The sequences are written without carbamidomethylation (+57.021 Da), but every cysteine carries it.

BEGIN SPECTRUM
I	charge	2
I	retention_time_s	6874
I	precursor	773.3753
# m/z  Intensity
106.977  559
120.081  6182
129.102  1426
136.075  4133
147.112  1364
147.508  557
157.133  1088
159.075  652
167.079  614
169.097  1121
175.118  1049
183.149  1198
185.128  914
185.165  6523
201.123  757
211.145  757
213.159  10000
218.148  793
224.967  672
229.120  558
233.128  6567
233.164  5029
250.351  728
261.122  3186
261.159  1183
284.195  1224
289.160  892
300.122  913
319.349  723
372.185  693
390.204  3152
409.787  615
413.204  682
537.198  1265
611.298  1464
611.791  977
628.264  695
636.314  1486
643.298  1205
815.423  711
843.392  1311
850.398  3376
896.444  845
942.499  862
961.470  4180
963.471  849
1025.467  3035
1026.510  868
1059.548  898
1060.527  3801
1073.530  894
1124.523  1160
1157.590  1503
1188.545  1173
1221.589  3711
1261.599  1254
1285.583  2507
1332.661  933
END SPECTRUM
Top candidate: IFPYEM(ox)LM(ox)VTNR - high
Elemental formula: C69H108N16O20S2
Theoretical neutral mass: 1544.7367 Da
Precursor error: -0.4 ppm
Matched intensity: 40%
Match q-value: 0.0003
Organism: Mus musculus
Observed mass: 1544.736 Da
Residues whose order the peaks leave open: I1-F2, M6-L7, M8-V9
Ion assignments: {"Imm-F": 120.081, "a2+": 233.164, "y8-CH4SO+": 961.470, "Imm-Y": 136.075, "y10-CH4SO+": 1221.589, "y3+": 390.204, "y8+": 1025.467, "y10+": 1285.583, "y5+": 636.314, "y10-CH4SO++": 611.298, "int PYEM(ox)": 537.198, "y10++": 643.298, "b2+": 261.159, "y9+": 1188.545, "y1+": 175.118, "y2+": 289.160, "y7+": 896.444}

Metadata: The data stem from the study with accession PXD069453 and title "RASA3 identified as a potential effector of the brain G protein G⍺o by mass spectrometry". Taxonomy: Mus musculus. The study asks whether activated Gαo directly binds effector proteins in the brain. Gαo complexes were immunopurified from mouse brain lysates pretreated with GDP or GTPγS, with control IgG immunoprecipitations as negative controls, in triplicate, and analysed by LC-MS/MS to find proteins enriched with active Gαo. Sample details: material: whole brain lysate immunoprecipitate; treatment: control IgG IP; extract: gel plug in-gel tryptic digest. The digestion used trypsin. Fragmentation: HCD; instrument: Q Exactive Plus.